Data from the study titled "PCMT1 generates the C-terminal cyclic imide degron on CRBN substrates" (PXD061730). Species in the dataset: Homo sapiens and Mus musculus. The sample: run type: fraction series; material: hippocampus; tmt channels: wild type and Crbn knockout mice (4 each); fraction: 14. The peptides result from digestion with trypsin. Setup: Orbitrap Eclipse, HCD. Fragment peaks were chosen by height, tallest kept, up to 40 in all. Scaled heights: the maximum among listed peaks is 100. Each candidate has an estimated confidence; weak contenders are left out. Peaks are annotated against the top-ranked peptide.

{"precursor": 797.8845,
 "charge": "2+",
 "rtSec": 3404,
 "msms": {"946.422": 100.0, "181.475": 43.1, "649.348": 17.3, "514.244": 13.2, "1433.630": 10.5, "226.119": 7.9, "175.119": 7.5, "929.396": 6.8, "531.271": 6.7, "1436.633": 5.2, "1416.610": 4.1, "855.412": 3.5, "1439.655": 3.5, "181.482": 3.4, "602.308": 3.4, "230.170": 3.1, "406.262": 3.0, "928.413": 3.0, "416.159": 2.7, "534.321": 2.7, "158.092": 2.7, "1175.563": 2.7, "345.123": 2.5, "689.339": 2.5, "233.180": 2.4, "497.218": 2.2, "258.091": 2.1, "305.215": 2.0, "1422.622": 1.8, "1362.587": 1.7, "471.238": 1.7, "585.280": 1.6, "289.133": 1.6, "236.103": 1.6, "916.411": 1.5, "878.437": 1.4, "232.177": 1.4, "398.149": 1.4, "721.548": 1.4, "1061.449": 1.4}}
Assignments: y1+ +R (175.119), y4+ +PQM (531.271), y5+ +A (602.308), y6+ +S (689.339), y8+ +PC[+57.0215] (946.422), y9+ +D (1061.449), b1+ +[+304.2071]-T (406.262), b2+ +Q (534.321), b3+ +D (649.348), y1-NH3+ (158.092), y2-NH3+ (289.133), y4-NH3+ (514.244), y5-NH3+ (585.280), y8-H2O+ (928.413), y8-NH3+ (929.396), int PQ (226.119), int PC[+57.0215] (258.091), int PC[+57.0215]S (345.123), int PC[+57.0215]SA (416.159), tag ion (305.215)
Peptide matches:
- [+304.2071]-TQDPC[+57.0215]SAPQMR - 99%
Modified residues: a TMTpro tag on the N-terminus and carbamidomethylation on C5 | Molecular formula: C58[13C]7H108N18[15N]2O22S2 | Calculated monoisotopic mass: 1593.7564 Da | Precursor mass error: -1.2 ppm | Bond coverage: 7 of 10 | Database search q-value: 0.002 | From protein: Utrophin (Utrn, E9Q6R7) | Position in protein: 2186-2196 | Order taken from the database: P4-C5, P8-M10